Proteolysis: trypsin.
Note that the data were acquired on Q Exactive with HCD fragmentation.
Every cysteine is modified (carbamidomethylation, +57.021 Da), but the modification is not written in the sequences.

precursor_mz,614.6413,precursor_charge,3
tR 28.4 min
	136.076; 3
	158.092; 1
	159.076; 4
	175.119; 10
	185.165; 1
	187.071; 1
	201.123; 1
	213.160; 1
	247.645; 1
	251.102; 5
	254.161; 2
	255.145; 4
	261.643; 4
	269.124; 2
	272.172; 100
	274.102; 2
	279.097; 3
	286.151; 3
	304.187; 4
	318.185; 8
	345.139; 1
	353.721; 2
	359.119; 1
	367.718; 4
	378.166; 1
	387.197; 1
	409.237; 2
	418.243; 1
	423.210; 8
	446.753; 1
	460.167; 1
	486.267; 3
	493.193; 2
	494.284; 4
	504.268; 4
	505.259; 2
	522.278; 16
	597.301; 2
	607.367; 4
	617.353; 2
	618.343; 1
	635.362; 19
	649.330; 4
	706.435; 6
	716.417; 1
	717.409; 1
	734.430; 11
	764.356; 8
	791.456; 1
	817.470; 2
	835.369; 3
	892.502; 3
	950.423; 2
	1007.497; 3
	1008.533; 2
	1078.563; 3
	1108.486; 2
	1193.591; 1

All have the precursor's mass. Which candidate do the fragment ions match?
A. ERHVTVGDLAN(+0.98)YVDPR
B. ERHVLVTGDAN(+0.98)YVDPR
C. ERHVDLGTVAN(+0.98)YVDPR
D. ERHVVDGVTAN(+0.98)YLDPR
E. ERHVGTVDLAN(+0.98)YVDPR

Answer: B (ERHVLVTGDAN(+0.98)YVDPR). A count of matched b and y ions gives 14 for A, 23 for B, 14 for C, 7 for D and 14 for E.

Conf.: firm
Assigned peaks:
272.172  y2
635.362  b5
522.278  b4
734.430  b6
175.119  y1
318.185  b5++
764.356  y6
423.210  b3
706.435  a6
251.102  internal N(+0.98)Y-CO
504.268  b9++
649.330  y5
607.367  a5
255.145  y2-NH3
261.643  b4++
367.718  b6++
494.284  a4
159.076  internal TG
279.097  internal N(+0.98)Y
892.502  b8
286.151  b2
136.076  immonium Y
486.267  y4
1078.563  b10
409.237  b7-H2O++
254.161  y2-H2O
1108.486  y10
817.470  b7-H2O
269.124  b2-NH3
597.301  b11++
617.353  b5-H2O
950.423  y8
493.193  internal N(+0.98)YVD
274.102  internal TGD
716.417  b6-H2O
418.243  b7++
185.165  internal VL-CO
446.753  b8++
345.139  internal TGDA
201.123  internal VT
213.160  internal VL
187.071  internal DA
158.092  y1-NH3
378.166  internal N(+0.98)YV
387.197  y3
1193.591  b11
717.409  b6-NH3
359.119  internal GDAN(+0.98)